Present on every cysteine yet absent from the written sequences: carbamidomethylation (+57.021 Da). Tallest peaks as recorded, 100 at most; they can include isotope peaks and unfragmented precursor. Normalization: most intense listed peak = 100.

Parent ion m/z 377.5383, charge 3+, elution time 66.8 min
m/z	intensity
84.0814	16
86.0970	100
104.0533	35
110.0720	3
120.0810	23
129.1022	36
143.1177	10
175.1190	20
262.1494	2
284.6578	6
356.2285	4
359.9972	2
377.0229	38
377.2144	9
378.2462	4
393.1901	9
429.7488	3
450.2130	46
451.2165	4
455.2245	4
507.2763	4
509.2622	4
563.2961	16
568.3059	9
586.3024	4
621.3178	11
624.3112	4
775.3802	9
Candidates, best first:
#1 IKNPDLGSMR, probability 99%
PTMs: none
Formula: C47H83N15O15S
Monoisotopic mass: 1129.5914 Da
Mass error: +1.5 ppm
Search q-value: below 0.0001
Protein: Glycine-betaine dioxygenase subunit (gbcA, Q88R19)
Position in protein: 300-309
Measured neutral mass: 1129.593 Da
Peak annotations:
immonium K-NH3 84.0814
immonium L/I 86.0970
immonium M 104.0533
y1 175.1190
b5²⁺ 284.6578
b3 356.2285
y3 393.1901
y4 450.2130
y4 isotope 451.2165
internal KNPD 455.2245
y9²⁺ 509.2622
y5 563.2961
b5 568.3059
y7 775.3802

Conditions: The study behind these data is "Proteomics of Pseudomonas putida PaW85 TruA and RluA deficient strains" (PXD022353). Taxon: Pseudomonas putida KT2440. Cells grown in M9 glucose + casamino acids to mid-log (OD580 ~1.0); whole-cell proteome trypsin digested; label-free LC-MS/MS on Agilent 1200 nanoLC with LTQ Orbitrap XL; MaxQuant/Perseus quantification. The sample: strain: PaW85 (KT2440 isogenic); material: whole cells; genotype: truA deletion; medium: M9 glucose + casamino acids; time: mid-log phase. Digestion protease: trypsin. Spectra from LTQ Orbitrap XL.